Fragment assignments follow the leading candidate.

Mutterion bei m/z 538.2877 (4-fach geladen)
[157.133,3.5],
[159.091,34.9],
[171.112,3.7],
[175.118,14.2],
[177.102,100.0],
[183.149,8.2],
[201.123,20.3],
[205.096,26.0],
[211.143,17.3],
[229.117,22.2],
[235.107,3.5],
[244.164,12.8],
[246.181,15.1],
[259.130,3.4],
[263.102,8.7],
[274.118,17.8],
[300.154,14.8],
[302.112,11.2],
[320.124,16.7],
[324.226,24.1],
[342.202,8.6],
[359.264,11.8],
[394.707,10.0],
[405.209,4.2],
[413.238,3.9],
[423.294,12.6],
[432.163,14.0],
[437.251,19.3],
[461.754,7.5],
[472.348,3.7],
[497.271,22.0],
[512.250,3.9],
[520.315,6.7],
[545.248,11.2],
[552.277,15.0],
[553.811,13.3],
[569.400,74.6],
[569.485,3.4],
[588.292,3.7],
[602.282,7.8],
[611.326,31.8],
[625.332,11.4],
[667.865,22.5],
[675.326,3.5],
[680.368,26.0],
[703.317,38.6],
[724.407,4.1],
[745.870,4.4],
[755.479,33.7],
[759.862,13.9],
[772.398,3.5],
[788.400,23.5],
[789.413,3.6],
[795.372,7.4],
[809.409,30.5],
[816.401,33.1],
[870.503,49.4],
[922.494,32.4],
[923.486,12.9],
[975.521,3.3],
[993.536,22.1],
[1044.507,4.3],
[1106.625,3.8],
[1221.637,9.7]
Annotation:
175.118,y1
437.251,y3
552.277,y4
680.368,y5
809.409,y6
405.209,y6^2+
922.494,y7
461.754,y7^2+
993.536,y8
497.271,y8^2+
1106.625,y9
553.811,y9^2+
1221.637,y10
611.326,y10^2+
667.865,y11^2+
724.407,y12^2+
432.163,b3
545.248,b4
703.317,b6
816.401,b7
1044.507,b9
975.521,y8-H2O
675.326,a6
788.400,a7
300.154,internal DLA
342.202,internal LLD
413.238,internal LDLA
Rank 1: DC(cam)RLTGLLDLALEKDYVR
Certainty: confident
PTMs: carbamidomethylation on C2 | Molecular formula: C93H156N26O30S | Theoretical neutral mass: 2149.1201 Da | Error: +0.7 ppm | Matched intensity: 41% | Protein: Pancreatic alpha-amylase (AMY2A, P04746) | Observed mass: 2149.122 Da | Order not fixed by the main ion series: D1-R3, T5-G6, Y16-V17

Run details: The sample comes from Homo sapiens. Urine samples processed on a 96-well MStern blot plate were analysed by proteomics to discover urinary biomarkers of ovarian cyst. Recorded for this sample: material: urine; method: MStern blot, Q Exactive, 75 min gradient, DDA. The peptides come from proteins digested with trypsin. Peptides were fragmented with HCD.